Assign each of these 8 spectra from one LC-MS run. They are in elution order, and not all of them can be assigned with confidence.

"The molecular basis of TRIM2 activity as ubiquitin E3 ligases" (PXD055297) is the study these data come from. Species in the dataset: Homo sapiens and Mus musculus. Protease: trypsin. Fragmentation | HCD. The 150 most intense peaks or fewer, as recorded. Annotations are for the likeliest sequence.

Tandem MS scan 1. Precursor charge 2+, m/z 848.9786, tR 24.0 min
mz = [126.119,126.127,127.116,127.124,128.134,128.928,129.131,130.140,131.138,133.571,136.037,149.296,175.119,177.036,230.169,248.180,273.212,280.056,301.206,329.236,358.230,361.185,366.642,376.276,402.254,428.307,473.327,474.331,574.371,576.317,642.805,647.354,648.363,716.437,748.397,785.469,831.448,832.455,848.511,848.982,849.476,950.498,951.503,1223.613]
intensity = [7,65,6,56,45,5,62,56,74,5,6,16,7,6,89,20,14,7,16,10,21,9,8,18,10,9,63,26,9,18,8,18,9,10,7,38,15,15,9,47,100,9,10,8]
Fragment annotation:
y1 +K[+229.1629] 376.276
y2 +P 473.327
y3 +T 574.371
b1 +[+229.1629]-A 301.206
b2 +T 402.254
b4 +SS 576.317
b5 +A 647.354
b6 +T 748.397
b8 +TT 950.498
b11 +ATT 1223.613
b7-H2O 831.448
a1 273.212
whole tag 230.169
reporter 126.119
reporter 126.127
reporter 127.124
reporter 128.134
reporter 129.131
reporter 130.140
reporter 131.138
y2 iso1 474.331
b5 iso1 648.363
b7-H2O iso1 832.455
b8 iso1 951.503
Ranked matches:
* [+229.1629]-ATSSATTTATTPK[+229.1629] as its M+1 isotope | 99%

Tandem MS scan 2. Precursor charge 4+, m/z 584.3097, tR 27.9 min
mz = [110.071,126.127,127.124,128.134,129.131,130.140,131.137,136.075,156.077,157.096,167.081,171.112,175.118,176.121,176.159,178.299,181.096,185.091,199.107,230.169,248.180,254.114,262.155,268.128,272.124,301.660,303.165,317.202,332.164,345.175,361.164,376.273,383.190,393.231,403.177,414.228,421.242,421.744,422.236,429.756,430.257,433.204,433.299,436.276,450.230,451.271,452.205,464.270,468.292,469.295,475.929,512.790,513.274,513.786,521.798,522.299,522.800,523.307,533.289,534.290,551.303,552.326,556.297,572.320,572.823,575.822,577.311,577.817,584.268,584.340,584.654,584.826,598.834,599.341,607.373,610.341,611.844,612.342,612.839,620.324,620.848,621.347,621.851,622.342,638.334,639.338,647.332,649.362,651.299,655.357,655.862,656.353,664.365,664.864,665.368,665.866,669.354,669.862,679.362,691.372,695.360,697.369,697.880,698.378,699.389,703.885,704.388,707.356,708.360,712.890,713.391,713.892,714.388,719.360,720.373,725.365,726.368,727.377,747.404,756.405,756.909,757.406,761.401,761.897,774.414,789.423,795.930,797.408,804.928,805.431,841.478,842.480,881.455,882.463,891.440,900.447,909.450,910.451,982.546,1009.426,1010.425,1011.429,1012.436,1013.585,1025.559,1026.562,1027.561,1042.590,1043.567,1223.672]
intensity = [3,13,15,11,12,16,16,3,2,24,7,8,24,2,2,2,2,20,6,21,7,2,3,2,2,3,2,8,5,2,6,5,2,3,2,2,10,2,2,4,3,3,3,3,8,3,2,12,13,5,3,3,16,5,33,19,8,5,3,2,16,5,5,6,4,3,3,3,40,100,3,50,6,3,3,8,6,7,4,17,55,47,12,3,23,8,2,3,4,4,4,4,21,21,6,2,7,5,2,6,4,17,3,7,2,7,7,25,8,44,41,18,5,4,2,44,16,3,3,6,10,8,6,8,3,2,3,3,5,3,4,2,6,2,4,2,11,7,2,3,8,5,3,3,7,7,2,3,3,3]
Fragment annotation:
y1 +R 175.118
y4 +PPV 468.292
y7(2+) +PHR 429.756
y9 +PS 1042.590
y9(2+) 521.798
y10(2+) +T 572.320
y11(2+) +P 620.848
y12(2+) +S 664.365
y13(2+) +P 712.890
y14(2+) +S 756.405
y15(2+) +P 804.928
b1 +[+229.1629]-S 317.202
b2 +F 464.270
b3 +S 551.303
b4 +S 638.334
b5 +S 725.365
b7 +PS 909.450
b19(3+) 720.373
y7-NH3 841.478
y7-NH3(2+) 421.242
y9-NH3 1025.559
y9-H2O(2+) 512.790
y11-NH3 1223.672
y11-H2O(2+) 611.844
y12-H2O(2+) 655.357
y13-H2O(2+) 703.885
y14-H2O(2+) 747.404
y15-H2O(2+) 795.930
b3-H2O 533.289
b4-H2O 620.324
b5-H2O 707.356
b7-H2O 891.440
a2 436.276
a4 610.341
a5 697.369
a7 881.455
internal SP-CO 157.096
internal SP-H2O 167.081
internal PT-CO 171.112
internal PT-H2O 181.096
internal SP 185.091
internal PT 199.107
internal SSP-H2O 254.114
internal SSP 272.124
internal PSPT 383.190
Imm-H 110.071
whole tag 230.169
reporter 126.127
reporter 127.124
reporter 128.134
reporter 129.131
reporter 130.140
reporter 131.137
y1 iso1 176.121
y7-NH3(2+) iso1 421.744
y7(2+) iso1 430.257
y4 iso1 469.295
y9(2+) iso1 522.299
y9(2+) iso2 522.800
y9(2+) iso3 523.307
b3-H2O iso1 534.290
y10(2+) iso1 572.823
y11-H2O(2+) iso1 612.342
y11-H2O(2+) iso2 612.839
y11(2+) iso1 621.347
y11(2+) iso2 621.851
b4 iso1 639.338
y12-H2O(2+) iso1 655.862
y12(2+) iso1 664.864
y12(2+) iso2 665.368
y12(2+) iso3 665.866
a5 iso1 698.378
y13-H2O(2+) iso1 704.388
b5-H2O iso1 708.360
y13(2+) iso1 713.391
y13(2+) iso2 713.892
y13(2+) iso3 714.388
b5 iso1 726.368
b5 iso2 727.377
y14(2+) iso1 756.909
y14(2+) iso2 757.406
y15(2+) iso1 805.431
y7-NH3 iso1 842.480
a7 iso1 882.463
b7 iso1 910.451
y9-NH3 iso1 1026.562
y9-NH3 iso2 1027.561
Ranked matches:
* [+229.1629]-SFSSSPSPSPTPSPHRPPVR as its M+1 isotope | 99%

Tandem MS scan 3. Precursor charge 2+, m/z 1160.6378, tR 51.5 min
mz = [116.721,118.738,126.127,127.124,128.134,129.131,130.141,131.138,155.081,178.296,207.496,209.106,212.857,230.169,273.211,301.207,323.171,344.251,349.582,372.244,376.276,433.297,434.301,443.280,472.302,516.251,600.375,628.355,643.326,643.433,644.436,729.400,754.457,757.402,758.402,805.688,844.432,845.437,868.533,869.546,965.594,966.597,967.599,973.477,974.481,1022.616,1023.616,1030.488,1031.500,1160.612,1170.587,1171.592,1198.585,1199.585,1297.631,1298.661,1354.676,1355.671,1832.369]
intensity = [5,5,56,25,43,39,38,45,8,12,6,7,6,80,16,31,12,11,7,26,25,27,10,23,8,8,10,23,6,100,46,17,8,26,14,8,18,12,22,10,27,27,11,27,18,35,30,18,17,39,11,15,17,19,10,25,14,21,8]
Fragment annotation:
y1 +K[+229.1629] 376.276
y2 +G 433.297
y4 +PL 643.433
y6 +PQ 868.533
y7 +P 965.594
y8 +G 1022.616
b1 +[+229.1629]-A 301.207
b2 +A 372.244
b3 +A 443.280
b5 +GQ 628.355
b6 +E 757.402
b7 +S 844.432
b8 +E 973.477
b9 +G 1030.488
b11 +PA 1198.585
b13 +VG 1354.676
y5-NH3 754.457
a1 273.211
a2 344.251
a11 1170.587
internal GP 155.081
internal PPQ 323.171
whole tag 230.169
reporter 126.127
reporter 127.124
reporter 128.134
reporter 129.131
reporter 130.141
reporter 131.138
y2 iso1 434.301
y4 iso1 644.436
b6 iso1 758.402
b7 iso1 845.437
y7 iso1 966.597
y7 iso2 967.599
b8 iso1 974.481
y8 iso1 1023.616
b9 iso1 1031.500
a11 iso1 1171.592
b11 iso1 1199.585
b13 iso1 1355.671
Ranked matches:
* [+229.1629]-AAAGQESEGPAVGPPQPLGK[+229.1629] as its M+1 isotope | 99%

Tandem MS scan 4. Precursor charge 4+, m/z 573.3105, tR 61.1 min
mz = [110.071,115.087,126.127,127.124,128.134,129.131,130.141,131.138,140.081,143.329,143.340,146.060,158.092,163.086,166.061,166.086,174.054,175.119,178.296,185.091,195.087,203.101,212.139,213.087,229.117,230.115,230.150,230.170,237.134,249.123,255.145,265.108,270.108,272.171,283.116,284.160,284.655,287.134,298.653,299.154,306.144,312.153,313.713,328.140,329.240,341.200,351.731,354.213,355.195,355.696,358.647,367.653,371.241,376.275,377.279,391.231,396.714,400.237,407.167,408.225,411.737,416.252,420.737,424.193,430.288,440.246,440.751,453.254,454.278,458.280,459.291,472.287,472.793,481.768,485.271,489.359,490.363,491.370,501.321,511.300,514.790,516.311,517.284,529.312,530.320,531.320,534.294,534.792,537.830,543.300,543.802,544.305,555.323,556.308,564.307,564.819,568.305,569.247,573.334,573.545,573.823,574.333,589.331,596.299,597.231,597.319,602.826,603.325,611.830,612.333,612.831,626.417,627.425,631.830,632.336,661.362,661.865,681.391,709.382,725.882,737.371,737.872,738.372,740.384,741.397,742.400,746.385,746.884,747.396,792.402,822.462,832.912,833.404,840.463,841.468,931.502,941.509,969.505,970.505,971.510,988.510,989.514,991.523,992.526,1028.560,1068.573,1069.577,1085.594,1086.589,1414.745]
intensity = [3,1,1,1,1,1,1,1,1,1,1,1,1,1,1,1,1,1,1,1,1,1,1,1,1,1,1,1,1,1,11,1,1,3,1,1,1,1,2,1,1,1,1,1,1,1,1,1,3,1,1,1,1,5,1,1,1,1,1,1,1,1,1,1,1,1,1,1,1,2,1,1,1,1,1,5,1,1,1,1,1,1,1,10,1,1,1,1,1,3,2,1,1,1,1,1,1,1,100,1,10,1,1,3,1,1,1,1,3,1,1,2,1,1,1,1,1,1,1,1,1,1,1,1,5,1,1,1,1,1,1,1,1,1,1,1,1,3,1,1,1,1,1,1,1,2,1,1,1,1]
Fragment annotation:
y1 +K[+229.1629] 376.275
y2 +L 489.359
y3 +H 626.417
y3(2+) 313.713
y6 +PDW[+3.9949] 1028.560
y6(2+) 514.790
y7 +G 1085.594
y7(2+) 543.300
y8(2+) +H 611.830
y8(3+) 408.225
y9(2+) +V 661.362
y10(2+) +E 725.882
y11(3+) +V 517.284
b1 +[+229.1629]-V 329.240
b2 +E 458.280
b3 +A 529.312
b5 +PD 741.397
b6 +V 840.463
b7 +E 969.505
b8 +V 1068.573
b9(2+) +H 603.325
b10(2+) +G 631.830
b12(2+) +PD 737.872
b13(2+) +W[+3.9949] 832.912
y4-NH3(2+) 400.237
y7-H2O(2+) 534.294
y8-H2O(2+) 602.826
b3-H2O 511.300
b6-H2O 822.462
a2 430.288
a3 501.321
a7 941.509
internal PD-CO 185.091
internal HG 195.087
internal PD 213.087
internal VE 229.117
internal VH 237.134
internal GPD 270.108
internal PDV 312.153
internal W[+3.9949]H 328.140
internal HGPD 407.167
Imm-H 110.071
whole tag 230.170
reporter 126.127
reporter 127.124
reporter 128.134
reporter 129.131
reporter 130.141
reporter 131.138
y1 iso1 377.279
y2 iso1 490.363
y2 iso2 491.370
b3 iso1 530.320
b3 iso2 531.320
y7-H2O(2+) iso1 534.792
y7(2+) iso1 543.802
y7(2+) iso2 544.305
y8(2+) iso1 612.333
y8(2+) iso2 612.831
y3 iso1 627.425
b10(2+) iso1 632.336
y9(2+) iso1 661.865
b12(2+) iso1 738.372
b5 iso1 742.400
b6 iso1 841.468
b7 iso1 970.505
b7 iso2 971.510
b8 iso1 1069.577
y7 iso1 1086.589
Ranked matches:
* [+229.1629]-VEAPDVEVHGPDW[+3.9949]HLK[+229.1629] | 90%

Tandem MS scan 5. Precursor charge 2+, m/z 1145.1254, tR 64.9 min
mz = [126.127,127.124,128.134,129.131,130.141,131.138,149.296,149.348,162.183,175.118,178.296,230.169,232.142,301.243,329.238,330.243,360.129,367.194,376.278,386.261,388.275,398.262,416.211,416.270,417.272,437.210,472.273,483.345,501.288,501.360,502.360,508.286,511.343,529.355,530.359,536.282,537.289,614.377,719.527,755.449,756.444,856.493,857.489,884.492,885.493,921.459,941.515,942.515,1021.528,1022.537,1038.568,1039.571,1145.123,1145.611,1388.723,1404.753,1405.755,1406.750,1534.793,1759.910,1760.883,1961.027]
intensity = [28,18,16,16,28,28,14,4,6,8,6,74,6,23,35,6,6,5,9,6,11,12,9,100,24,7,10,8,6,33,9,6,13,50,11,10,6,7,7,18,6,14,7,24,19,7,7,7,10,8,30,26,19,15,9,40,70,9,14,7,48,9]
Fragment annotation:
y1 +R 175.118
y2 +G 232.142
y9 941.515
y10 +P 1038.568
y14 1404.753
y17 +PEE 1759.910
b1 +[+229.1629]-V 329.238
b2 +S 416.270
b3 +L 529.355
b5 +PE 755.449
b6 +E 884.492
b2-H2O 398.262
b3-H2O 511.343
a1 301.243
a2 388.275
a3 501.360
a6 856.493
internal PPTA 367.194
internal PPQN 437.210
internal PPQNV 536.282
whole tag 230.169
reporter 126.127
reporter 127.124
reporter 128.134
reporter 129.131
reporter 130.141
reporter 131.138
b1 iso1 330.243
b2 iso1 417.272
a3 iso1 502.360
b3 iso1 530.359
internal PPQNV iso1 537.289
a6 iso1 857.489
b6 iso1 885.493
y9 iso1 942.515
y10 iso1 1039.571
y14 iso1 1405.755
y14 iso2 1406.750
Ranked matches:
* [+229.1629]-VSLPEEPPTAPPQNVIASGR as its M+1 isotope | 90%

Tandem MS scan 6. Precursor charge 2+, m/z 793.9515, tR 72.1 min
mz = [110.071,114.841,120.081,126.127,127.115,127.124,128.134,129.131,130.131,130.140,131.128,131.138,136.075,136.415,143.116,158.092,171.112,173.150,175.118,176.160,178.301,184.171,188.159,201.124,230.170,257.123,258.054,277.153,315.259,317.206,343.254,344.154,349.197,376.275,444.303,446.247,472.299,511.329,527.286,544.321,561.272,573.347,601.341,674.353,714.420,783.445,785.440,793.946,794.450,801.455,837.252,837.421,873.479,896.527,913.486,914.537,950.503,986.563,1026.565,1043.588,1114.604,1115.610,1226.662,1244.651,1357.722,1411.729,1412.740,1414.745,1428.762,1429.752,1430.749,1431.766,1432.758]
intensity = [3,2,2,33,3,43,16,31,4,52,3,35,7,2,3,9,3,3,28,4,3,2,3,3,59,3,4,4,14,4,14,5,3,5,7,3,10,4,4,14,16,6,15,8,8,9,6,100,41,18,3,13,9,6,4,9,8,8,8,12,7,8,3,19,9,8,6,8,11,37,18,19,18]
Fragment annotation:
y1 +R 175.118
y5 544.321
y8 +SLE 873.479
y9 +L 986.563
y10 +E 1115.610
y11 +E 1244.651
b1 +[+229.1629]-L 343.254
b2 +E 472.299
b3 +E 601.341
b4 +L 714.420
b5 +S 801.455
b6 +L 914.537
b7 +E 1043.588
b8 +A 1114.604
y1-NH3 158.092
y5-NH3 527.286
b5-H2O 783.445
b6-H2O 896.527
a1 315.259
a2 444.303
a3 573.347
precursor-NH3(2+) 785.440
precursor(2+) 793.946
internal GI-CO 143.116
internal GI 171.112
internal LS 201.124
internal AQG 257.123
whole tag 230.170
reporter 126.127
reporter 127.124
reporter 128.134
reporter 129.131
reporter 130.131
reporter 130.140
reporter 131.138
precursor(2+) iso1 794.450
Ranked matches:
* [+229.1629]-LEELSLEAQGIR | 99%

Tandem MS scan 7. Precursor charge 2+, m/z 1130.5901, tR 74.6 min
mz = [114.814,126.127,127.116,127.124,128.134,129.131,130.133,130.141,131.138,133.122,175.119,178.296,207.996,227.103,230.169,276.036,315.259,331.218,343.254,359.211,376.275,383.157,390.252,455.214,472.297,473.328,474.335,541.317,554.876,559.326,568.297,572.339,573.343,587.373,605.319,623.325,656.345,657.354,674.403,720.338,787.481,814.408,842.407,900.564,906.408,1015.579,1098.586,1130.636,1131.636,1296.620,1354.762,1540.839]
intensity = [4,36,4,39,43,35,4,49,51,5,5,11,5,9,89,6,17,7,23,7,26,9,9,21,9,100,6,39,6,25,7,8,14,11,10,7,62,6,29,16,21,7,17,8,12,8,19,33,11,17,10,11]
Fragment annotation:
y1 +K[+229.1629] 376.275
y2 +P 473.328
y3 +N 587.373
y4 +S 674.403
y5 +I 787.481
y6 +I 900.564
y7 +D 1015.579
y10 +PEL 1354.762
y12 +GE 1540.839
b1 +[+229.1629]-L 343.254
b3 +M[+15.9949]D 605.319
b4 +N[+0.9840] 720.338
b6 +GE 906.408
b3-CH4SO 541.317
b4-CH4SO 656.345
b6-CH4SO 842.407
b10-CH4SO 1296.620
a1 315.259
precursor-CH4SO(2+) 1098.586
internal EP 227.103
internal PELD 455.214
internal PELDI 568.297
whole tag 230.169
reporter 126.127
reporter 127.124
reporter 128.134
reporter 129.131
reporter 130.133
reporter 130.141
reporter 131.138
y2 iso1 474.335
b4-CH4SO iso1 657.354
Ranked matches:
* [+229.1629]-LM[+15.9949]DN[+0.9840]GEPELDIISNPK[+229.1629] | 90%

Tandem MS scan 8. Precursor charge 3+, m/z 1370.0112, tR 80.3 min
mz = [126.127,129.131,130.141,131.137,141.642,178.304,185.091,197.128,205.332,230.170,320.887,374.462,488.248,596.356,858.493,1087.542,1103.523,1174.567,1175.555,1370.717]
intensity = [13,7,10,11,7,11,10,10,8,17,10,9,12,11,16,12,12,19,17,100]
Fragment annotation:
y4 488.248
y11 1087.542
b9 1103.523
b10 +A 1174.567
whole tag 230.170
reporter 126.127
reporter 129.131
reporter 130.141
reporter 131.137
Ranked matches:
* [+229.1629]-HSSFADTGAAPSALSPESPVLATSPEPWGPSLSASPESR as its M+1 isotope | 60%